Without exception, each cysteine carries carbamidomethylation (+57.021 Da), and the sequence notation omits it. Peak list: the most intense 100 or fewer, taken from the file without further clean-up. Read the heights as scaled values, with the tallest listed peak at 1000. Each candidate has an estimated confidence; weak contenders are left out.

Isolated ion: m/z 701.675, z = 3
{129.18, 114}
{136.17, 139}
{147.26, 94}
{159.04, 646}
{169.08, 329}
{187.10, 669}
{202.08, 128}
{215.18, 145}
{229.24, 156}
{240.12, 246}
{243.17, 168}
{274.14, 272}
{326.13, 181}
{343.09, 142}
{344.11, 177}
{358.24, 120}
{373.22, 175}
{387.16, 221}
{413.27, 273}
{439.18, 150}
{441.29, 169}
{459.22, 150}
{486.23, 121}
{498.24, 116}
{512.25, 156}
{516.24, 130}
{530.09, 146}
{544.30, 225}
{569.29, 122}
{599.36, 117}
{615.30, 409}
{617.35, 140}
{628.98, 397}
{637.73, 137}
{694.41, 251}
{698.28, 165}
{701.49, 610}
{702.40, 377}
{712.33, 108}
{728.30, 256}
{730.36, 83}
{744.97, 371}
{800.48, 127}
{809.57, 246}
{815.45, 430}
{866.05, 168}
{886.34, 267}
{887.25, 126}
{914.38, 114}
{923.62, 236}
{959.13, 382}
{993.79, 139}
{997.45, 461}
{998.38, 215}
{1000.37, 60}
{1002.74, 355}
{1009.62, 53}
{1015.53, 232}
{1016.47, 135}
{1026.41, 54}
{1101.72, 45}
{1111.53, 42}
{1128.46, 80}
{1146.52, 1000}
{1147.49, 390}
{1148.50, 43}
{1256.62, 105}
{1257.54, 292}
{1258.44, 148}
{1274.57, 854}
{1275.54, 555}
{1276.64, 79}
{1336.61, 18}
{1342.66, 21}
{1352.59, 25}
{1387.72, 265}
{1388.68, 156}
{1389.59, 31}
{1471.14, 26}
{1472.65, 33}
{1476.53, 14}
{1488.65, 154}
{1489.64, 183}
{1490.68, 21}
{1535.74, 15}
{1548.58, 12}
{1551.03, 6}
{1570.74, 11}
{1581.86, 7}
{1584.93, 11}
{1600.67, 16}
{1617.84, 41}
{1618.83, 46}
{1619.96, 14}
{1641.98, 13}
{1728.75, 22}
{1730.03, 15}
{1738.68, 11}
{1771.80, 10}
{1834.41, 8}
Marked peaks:
| m/z | ion |
|---|---|
| 413.27 | y3 +HEK |
| 544.30 | y4 +M |
| 728.30 | y6 +LA |
| 815.45 | y7 +S |
| 886.34 | y8 +A |
| 1015.53 | y9 +T[Formyl] |
| 1146.52 | y10 +M |
| 1274.57 | y11 +Q |
| 637.73 | y11(2+) |
| 1387.72 | y12 +I |
| 694.41 | y12(2+) |
| 1617.84 | y14 +ET |
| 809.57 | y14(2+) |
| 866.05 | y15(2+) +L |
| 923.62 | y16(2+) +D |
| 959.13 | y17(2+) +A |
| 1002.74 | y18(2+) +S |
| 187.10 | b2 +VS |
| 373.22 | b4 +AD |
| 486.23 | b5 +L |
| 129.18 | y1-H2O |
| 1256.62 | y11-H2O |
| 1257.54 | y11-NH3 |
| 628.98 | y11-H2O(2+) |
| 800.48 | y14-H2O(2+) |
| 169.08 | b2-H2O |
| 240.12 | b3-H2O |
| 698.28 | b7-H2O |
| 159.04 | a2 |
| 615.30 | y5 or b6 |
| 744.97 | y13(2+) or b14(2+) |
| 914.38 | b17(2+) or y16-H2O(2+) |
| 1488.65 | y13 or b14 |
| 887.25 | y8 iso1 |
| 1016.47 | y9 iso1 |
| 1147.49 | y10 iso1 |
| 1258.44 | y11-NH3 iso1 |
| 1275.54 | y11 iso1 |
| 1388.68 | y12 iso1 |
| 1618.83 | y14 iso1 |
What it could be:
#1 VSADLETIQMT[Formyl]ASLAMHEK	85%
Chemical formula: C88H147N23O32S2
Intensity explained: 65%
Backbone bonds with an ion: 14 of 18
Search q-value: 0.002
Protein: Vitellogenin 4 precursor (vtg4, A0A8M1NAN4)
Position in protein: 406-424
Protein's organism: Danio rerio
Precursor neutral mass: 2102.003 Da
Order not fixed by the main ion series: E6-T7, L14-A15, H17-K19

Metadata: Sample origin: Danio rerio. Sample details: material: extracellular vesicles. Protease used: trypsin. Instrument used: LTQ Orbitrap. Fragmentation used: HCD. MS2 resolution: low (0.5 m/z tolerance).